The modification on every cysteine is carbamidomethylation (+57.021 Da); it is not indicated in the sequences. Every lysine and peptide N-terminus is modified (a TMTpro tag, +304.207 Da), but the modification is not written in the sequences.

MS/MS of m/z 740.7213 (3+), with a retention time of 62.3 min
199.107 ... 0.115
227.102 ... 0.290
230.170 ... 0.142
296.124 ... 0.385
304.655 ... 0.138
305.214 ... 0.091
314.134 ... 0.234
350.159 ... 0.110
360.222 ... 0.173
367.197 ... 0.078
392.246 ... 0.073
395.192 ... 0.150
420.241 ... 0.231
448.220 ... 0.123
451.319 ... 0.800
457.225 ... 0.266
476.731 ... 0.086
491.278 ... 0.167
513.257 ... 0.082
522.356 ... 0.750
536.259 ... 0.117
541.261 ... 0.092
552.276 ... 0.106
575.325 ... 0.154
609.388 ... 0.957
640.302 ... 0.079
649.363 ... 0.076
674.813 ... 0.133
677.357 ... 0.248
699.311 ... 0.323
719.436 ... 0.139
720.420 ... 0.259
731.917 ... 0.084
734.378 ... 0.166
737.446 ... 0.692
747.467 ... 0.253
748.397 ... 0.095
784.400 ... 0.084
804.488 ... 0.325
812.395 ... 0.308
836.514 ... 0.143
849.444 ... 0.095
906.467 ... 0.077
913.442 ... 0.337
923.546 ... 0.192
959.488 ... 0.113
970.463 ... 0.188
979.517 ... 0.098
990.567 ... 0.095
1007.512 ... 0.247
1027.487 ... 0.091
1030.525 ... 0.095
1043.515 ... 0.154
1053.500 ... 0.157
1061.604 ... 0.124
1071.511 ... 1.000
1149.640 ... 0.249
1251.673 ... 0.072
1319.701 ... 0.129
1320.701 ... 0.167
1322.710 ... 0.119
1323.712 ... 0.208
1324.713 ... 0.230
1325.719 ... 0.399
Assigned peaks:
451.319	y1
522.356	y2
609.388	y3
737.446	y4
836.514	y5
923.546	y6
1149.640	y8
575.325	y8++
392.246	b1
552.276	b2
699.311	b3
812.395	b4
913.442	b5
970.463	b6
1071.511	b7
719.436	y4-H2O
720.420	y4-NH3
360.222	y4-H2O++
748.397	b4-CH4SO
849.444	b5-CH4SO
906.467	b6-CH4SO
1007.512	b7-CH4SO
1053.500	b7-H2O
784.400	a4
1043.515	a7
199.107	int. TP
227.102	int. PE
296.124	int. PES-H2O
314.134	int. PES
541.261	int. PESVQ
305.214	tag ion
Putative peptide: SCM(+15.99)LTGTPESVQSAK (prob. 0.99)
Elemental formula: C80[13C]14H160N20[15N]4O32S2
Bond coverage: 13 of 14
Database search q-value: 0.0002
Taxon: Homo sapiens
Precursor neutral mass: 2219.142 Da
Order not fixed by the main ion series: P8-E9

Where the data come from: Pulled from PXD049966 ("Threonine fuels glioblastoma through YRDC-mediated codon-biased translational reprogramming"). The specimen is from Homo sapiens. The study asks how threonine and the tRNA t6A-modifying enzyme YRDC support elevated translation in glioblastoma stem cells. Proteomes of patient-derived glioblastoma stem cells grown in control or threonine-altered medium were compared using multiplexed TMTpro labelling. Recorded for this sample: strain: GSC456; material: glioblastoma stem cells; health: glioblastoma; fraction: 04. Protease for the digest: trypsin. The spectra come from Orbitrap Fusion Lumos, and fragmentation was by HCD.